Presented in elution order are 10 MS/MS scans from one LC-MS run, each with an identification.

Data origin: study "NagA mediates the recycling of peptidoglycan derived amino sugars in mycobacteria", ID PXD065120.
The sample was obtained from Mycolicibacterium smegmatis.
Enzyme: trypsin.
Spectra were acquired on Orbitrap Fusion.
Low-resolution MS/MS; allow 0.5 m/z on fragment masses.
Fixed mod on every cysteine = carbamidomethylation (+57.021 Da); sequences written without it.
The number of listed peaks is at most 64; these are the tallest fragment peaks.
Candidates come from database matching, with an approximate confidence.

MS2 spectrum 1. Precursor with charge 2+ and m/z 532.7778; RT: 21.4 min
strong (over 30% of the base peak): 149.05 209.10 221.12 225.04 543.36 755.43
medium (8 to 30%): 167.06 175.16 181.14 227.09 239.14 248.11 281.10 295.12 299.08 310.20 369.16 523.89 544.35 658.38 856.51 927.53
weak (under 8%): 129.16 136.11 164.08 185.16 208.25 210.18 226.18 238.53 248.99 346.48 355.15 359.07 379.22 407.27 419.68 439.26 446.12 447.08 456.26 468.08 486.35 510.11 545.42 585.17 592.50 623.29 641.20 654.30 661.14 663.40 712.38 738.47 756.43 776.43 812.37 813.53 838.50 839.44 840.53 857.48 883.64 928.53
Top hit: HATPDSPAIR
Confidence: 0.99
Next best: n/a
PTMs: none
Elemental formula: C45H73N15O15
Backbone bonds with an ion: 7 of 9
Fragment annotation:
- y1+, 175.16
- a2+, 181.14
- b2+, 209.10
- b3+, 310.20
- a4+, 379.22
- b4+, 407.27
- y4-NH3+, 439.26
- y4+, 456.26
- prec-H2O++, 523.89
- y5+, 543.36
- y5+ M+1, 544.35
- y6+, 658.38
- y7-NH3+, 738.47
- y7+, 755.43
- y7+ M+1, 756.43
- y8-H2O+, 838.50
- y8+, 856.51
- y8+ M+1, 857.48
- y9+, 927.53
- y9+ M+1, 928.53

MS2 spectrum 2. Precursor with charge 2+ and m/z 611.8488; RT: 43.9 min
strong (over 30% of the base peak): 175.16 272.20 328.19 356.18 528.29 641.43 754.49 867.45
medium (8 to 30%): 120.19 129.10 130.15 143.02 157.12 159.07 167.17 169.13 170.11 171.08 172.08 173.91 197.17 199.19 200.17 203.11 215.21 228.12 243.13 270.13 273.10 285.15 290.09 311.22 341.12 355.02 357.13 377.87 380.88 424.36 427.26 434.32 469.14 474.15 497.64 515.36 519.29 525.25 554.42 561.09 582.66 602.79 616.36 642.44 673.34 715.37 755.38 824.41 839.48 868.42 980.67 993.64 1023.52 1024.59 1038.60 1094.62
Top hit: GAGGLLLITHDR
Confidence: 0.99
Next best: n/a
PTMs: none
Elemental formula: C53H91N17O16
Backbone bonds with an ion: 9 of 11
Fragment annotation:
- b2+, 129.10
- y1-H2O+, 157.12
- y1+, 175.16
- a4+, 215.21
- b4+, 243.13
- y2-H2O+, 272.20
- y2+, 290.09
- a5+, 328.19
- b5+, 356.18
- y6++, 377.87
- y3+, 427.26
- y7++, 434.32
- b6+, 469.14
- y4+, 528.29
- prec-H2O++, 602.79
- y5+, 641.43
- y5+ M+1, 642.44
- y6+, 754.49
- y6+ M+1, 755.38
- y7+, 867.45
- y7+ M+1, 868.42
- y8+, 980.67
- y10+, 1094.62

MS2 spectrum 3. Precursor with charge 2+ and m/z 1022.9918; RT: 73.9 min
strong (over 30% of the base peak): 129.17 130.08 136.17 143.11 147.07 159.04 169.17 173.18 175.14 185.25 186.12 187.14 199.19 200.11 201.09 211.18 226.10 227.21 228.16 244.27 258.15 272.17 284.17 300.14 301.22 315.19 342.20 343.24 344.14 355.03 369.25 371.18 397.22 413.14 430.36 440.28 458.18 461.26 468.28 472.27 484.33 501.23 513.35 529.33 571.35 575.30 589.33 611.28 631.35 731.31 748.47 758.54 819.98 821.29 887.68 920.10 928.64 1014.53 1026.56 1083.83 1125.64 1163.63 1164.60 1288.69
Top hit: AAEAWIDYVYDRPNYAK
Confidence: 0.99
Next best: n/a
PTMs: none
Elemental formula: C95H133N23O28
Backbone bonds with an ion: 9 of 16
Fragment annotation:
- y1-H2O+, 129.17
- Y immonium, 136.17
- b2+, 143.11
- y1+, 147.07
- W immonium, 159.04
- a3+, 244.27
- b3+, 272.17
- b4+, 343.24
- b5+, 529.33
- y6+, 748.47
- y14++, 887.68
- y8+, 1026.56
- y9+, 1125.64
- y10+, 1288.69

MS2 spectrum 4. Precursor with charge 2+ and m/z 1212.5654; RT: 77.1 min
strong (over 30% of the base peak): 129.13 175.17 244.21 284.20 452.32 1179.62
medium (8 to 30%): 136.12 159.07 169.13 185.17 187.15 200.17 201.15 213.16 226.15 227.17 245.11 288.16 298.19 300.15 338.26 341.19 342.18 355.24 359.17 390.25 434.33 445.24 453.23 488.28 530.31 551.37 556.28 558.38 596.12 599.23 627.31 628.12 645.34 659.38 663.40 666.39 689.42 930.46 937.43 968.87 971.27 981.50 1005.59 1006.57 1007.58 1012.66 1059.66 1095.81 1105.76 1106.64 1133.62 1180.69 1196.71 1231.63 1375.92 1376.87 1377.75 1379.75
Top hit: NEDEPAEM[Oxidation]LSIGDVEIDVPAHK
Confidence: 0.99
Next best: n/a
PTMs: oxidation on M8
Elemental formula: C102H162N26O40S
Backbone bonds with an ion: 11 of 21
Fragment annotation:
- y1-H2O+, 129.13
- b2-H2O+, 226.15
- b2+, 244.21
- y2+, 284.20
- y3-NH3+, 338.26
- b3-H2O+, 341.19
- y3+, 355.24
- b3+, 359.17
- y4-H2O+, 434.33
- y4+, 452.32
- y4+ M+1, 453.23
- b4+, 488.28
- y5+, 551.37
- y6+, 666.39
- y9+, 1007.58
- y11+, 1179.62
- y11+ M+1, 1180.69
- y13+, 1379.75

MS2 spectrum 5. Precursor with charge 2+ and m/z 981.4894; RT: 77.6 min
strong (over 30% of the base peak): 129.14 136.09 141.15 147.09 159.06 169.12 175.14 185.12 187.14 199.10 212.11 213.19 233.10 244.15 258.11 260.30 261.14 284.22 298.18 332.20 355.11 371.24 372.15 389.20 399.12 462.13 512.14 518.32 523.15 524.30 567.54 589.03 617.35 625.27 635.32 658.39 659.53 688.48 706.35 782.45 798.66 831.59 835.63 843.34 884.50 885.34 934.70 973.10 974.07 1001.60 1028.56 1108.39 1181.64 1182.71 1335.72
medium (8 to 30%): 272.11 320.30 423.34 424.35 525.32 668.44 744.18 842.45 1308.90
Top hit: RVDAEEAAWFVAVEGGQK
Confidence: 0.99
Next best: n/a
PTMs: none
Elemental formula: C87H132N24O28
Backbone bonds with an ion: 9 of 17
Fragment annotation:
- a1+ or y1-H2O+, 129.14
- y1+, 147.09
- W immonium, 159.06
- y3+, 332.20
- b3+, 371.24
- y4+, 389.20
- y5+, 518.32
- y6+, 617.35
- y7+, 688.48
- b8+, 842.45
- y9+, 934.70
- b9+, 1028.56

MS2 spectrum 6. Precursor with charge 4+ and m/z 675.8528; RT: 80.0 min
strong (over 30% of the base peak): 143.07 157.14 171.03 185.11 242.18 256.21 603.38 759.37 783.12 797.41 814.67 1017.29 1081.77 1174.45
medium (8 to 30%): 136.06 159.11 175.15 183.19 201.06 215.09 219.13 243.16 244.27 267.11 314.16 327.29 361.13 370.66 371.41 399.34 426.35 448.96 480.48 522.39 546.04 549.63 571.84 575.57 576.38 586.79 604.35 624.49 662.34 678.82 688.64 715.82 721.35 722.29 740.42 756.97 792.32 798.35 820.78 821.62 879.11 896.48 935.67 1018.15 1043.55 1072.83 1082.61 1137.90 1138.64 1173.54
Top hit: AVALALEYLEDRDVVFVGHGHFSR
Confidence: 0.99
Next best: n/a
PTMs: none
Elemental formula: C123H186N34O35
Backbone bonds with an ion: 18 of 23
Fragment annotation:
- Y immonium, 136.06
- a2+, 143.07
- y1-H2O+, 157.14
- b2+, 171.03
- y1+, 175.15
- b3+, 242.18
- a4+, 327.29
- y7++, 399.34
- b5+, 426.35
- y8++, 448.96
- y9++ or b6-NH3+, 522.39
- y10++, 571.84
- y5+, 603.38
- y5+ M+1, 604.35
- y12++, 678.82
- b13-H2O++ or y18+++, 721.35
- y6+, 740.42
- y13++, 756.97
- y19+++, 759.37
- y20+++, 783.12
- y7+, 797.41
- y7+ M+1, 798.35
- y14++, 814.67
- y15++, 879.11
- y8+, 896.48
- y16++, 935.67
- y17++, 1017.29
- y9+, 1043.55
- y18++, 1081.77
- y20++, 1173.54

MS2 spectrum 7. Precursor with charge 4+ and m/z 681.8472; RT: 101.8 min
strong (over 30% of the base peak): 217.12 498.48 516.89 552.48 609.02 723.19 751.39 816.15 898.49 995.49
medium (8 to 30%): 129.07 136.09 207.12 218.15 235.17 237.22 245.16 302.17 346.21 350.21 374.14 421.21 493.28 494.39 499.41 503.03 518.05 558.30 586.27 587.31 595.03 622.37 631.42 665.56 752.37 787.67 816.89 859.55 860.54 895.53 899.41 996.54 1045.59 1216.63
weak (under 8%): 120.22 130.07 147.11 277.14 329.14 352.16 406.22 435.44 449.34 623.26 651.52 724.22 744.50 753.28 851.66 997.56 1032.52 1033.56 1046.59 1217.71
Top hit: AYDVHPLVHALLDEGVPFEEFQAK
Confidence: 0.99
Next best: n/a
PTMs: none
Elemental formula: C127H186N30O37
Backbone bonds with an ion: 20 of 23
Fragment annotation:
- F immonium, 120.22
- y1-H2O+, 129.07
- Y immonium, 136.09
- y1+, 147.11
- a2+, 207.12
- b2-H2O+, 217.12
- y2+, 218.15
- b2+, 235.17
- y3-NH3+, 329.14
- y3+, 346.21
- b3+, 350.21
- a4+, 421.21
- b4+, 449.34
- y4+, 493.28
- y8++, 498.48
- b9++, 516.89
- b10++, 552.48
- a5+, 558.30
- b5+, 586.27
- b5+ M+1, 587.31
- b11++, 609.02
- y5+, 622.37
- y5+ M+1, 623.26
- b12++, 665.56
- b13++, 723.19
- y6+, 751.39
- y6+ M+1, 752.37
- b14++, 787.67
- b15++, 816.15
- b8+, 895.53
- y7+, 898.49
- y7+ M+1, 899.41
- y8+, 995.49
- y8+ M+1, 996.54
- b9+, 1032.52
- b11+, 1216.63
- b11+ M+1, 1217.71

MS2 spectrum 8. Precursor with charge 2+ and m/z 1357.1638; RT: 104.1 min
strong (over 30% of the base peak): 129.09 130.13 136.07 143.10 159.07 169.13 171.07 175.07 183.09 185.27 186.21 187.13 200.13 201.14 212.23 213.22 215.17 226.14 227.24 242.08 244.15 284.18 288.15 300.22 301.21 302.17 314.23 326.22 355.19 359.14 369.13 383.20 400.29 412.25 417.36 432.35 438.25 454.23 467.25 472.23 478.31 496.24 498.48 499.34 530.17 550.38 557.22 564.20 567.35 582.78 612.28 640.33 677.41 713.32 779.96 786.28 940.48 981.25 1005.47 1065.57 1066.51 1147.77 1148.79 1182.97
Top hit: GLITEAGTDPDTGATTFATTDLFLER
Confidence: 0.90
Next best: n/a
PTMs: none
Elemental formula: C118H185N29O44
Backbone bonds with an ion: 7 of 25
Fragment annotation:
- a2+, 143.10
- b2+, 171.07
- y1+, 175.07
- b3+, 284.18
- y3+, 417.36
- b5-H2O+, 496.24
- y4+, 564.20
- b6-H2O+, 567.35
- y5+, 677.41
- y9+, 1065.57
- y9+ M+1, 1066.51

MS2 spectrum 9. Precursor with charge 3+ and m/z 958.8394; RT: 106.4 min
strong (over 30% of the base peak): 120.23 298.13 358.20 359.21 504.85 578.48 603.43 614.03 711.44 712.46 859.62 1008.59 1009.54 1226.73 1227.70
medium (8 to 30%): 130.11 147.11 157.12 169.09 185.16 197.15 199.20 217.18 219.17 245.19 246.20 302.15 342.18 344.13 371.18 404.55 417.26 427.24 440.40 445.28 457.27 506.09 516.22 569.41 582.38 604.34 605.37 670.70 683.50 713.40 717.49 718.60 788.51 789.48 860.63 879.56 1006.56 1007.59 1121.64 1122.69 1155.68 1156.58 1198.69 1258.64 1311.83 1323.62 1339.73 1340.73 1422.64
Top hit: RLGAALEPAEFALLDDADFAANPFLVK
Confidence: 0.99
Next best: n/a
PTMs: none
Elemental formula: C133H204N32O39
Backbone bonds with an ion: 17 of 26
Fragment annotation:
- F immonium, 120.23
- y1-NH3+, 130.11
- y1+, 147.11
- y2+, 246.20
- y3+, 359.21
- b9++, 440.40
- b10++, 504.85
- b11++, 578.48
- b6+, 582.38
- y5+, 603.43
- y5+ M+1, 604.34
- b12++, 614.03
- b13++, 670.70
- a7+, 683.50
- b7+, 711.44
- b7+ M+1, 712.46
- y6+, 717.49
- y6+ M+1, 718.60
- y7+, 788.51
- y8+, 859.62
- b9+, 879.56
- y9+, 1006.56
- b10+ or b19++, 1008.59
- y10+, 1121.64
- b11+, 1155.68
- a12+, 1198.69
- b12+, 1226.73
- b12+ M+1, 1227.70
- b24++, 1258.64
- b13+, 1339.73
- b13+ M+1, 1340.73
- y13+, 1422.64

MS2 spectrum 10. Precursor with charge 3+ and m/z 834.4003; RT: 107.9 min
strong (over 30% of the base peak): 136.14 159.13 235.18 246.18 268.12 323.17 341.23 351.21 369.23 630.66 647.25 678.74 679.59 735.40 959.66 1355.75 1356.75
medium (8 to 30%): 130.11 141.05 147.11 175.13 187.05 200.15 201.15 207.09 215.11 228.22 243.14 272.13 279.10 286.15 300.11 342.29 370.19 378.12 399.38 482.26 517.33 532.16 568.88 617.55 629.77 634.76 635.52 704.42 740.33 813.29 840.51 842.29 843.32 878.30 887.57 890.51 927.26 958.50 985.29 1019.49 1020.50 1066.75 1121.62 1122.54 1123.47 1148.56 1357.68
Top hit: NLNPEMVEIEALEEADTEWLR
Confidence: 0.90
Next best: n/a
PTMs: none
Elemental formula: C108H169N27O39S
Backbone bonds with an ion: 7 of 20
Fragment annotation:
- W immonium, 159.13
- y1+, 175.13
- a2+, 200.15
- b2+, 228.22
- y5+, 704.42
- b15++, 842.29
- y7+, 890.51
- y16-H2O++, 958.50
- y8+, 1019.49
- y8+ M+1, 1020.50
- y9+, 1148.56